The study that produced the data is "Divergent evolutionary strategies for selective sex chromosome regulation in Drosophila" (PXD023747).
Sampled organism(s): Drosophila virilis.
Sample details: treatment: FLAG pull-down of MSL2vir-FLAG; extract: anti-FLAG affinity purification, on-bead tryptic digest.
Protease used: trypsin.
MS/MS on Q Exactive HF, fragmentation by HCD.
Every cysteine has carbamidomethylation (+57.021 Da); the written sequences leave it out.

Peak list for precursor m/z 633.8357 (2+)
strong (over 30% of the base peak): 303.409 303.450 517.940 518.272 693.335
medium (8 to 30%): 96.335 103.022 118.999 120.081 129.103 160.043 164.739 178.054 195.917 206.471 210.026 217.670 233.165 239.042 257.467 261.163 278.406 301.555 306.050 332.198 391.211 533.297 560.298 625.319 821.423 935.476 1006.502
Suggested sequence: FLANKCSIASR (confidence 0.99)
Calculated mass: 1265.6550 Da
Explained intensity: 33%
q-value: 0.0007
Species: Drosophila virilis
Observed mass: 1265.657 Da
Fragment annotation: y6 693.335, a2 233.165, y9 1006.502, y7 821.423, F immonium 120.081, y5 533.297, b2 261.163, y8 935.476, prec-NH3²⁺ 625.319, y10²⁺ 560.298, b3 332.198